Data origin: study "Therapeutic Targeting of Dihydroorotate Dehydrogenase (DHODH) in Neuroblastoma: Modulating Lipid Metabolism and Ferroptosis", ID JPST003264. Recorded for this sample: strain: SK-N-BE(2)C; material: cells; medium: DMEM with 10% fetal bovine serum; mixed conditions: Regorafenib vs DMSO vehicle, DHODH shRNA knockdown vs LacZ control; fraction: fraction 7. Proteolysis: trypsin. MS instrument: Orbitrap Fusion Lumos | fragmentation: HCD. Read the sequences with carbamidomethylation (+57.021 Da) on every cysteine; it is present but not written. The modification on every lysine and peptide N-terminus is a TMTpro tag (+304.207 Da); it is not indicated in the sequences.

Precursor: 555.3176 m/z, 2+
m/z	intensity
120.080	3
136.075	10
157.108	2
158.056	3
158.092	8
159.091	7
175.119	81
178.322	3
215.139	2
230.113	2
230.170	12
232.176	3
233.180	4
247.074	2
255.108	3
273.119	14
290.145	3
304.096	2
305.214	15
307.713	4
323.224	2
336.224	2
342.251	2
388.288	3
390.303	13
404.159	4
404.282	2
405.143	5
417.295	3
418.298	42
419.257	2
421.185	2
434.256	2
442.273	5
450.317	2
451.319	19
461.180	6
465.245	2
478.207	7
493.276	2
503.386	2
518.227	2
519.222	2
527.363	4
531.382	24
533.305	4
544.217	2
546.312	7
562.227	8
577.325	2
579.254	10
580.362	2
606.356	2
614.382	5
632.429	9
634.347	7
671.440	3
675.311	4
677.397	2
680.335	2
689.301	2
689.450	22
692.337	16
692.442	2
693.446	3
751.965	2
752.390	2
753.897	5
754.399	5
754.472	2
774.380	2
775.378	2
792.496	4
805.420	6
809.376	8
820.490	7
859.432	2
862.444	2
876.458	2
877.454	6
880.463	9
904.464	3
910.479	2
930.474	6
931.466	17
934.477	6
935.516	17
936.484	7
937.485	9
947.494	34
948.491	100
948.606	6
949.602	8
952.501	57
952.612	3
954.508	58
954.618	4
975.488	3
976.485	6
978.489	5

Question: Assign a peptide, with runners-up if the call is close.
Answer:
1. LITGMDR | 0.99

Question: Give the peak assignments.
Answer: 175.119 y1, 418.298 b1, 531.382 b2, 689.450 b4, 935.516 b6, 692.337 y6, 305.214 intact tag, 273.119 y2-NH3, 390.303 a1, 579.254 y5, 632.429 b3, 562.227 y5-NH3, 158.092 y1-NH3, 478.207 y4, 546.312 parent-H2O++, 820.490 b5, 461.180 y4-NH3, 405.143 TGMD internal, 675.311 y6-NH3, 404.159 y3-NH3, 792.496 a5, 290.145 y2, 671.440 b4-H2O, 304.096 GMD internal, 157.108 y1-H2O, 503.386 a2, 421.185 y3

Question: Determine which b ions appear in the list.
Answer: b1, b2, b3, b4, b5 and b6.

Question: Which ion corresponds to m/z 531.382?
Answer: m/z 531.382 corresponds to b2, i.e. the first 2 residues (LI), charge 1+.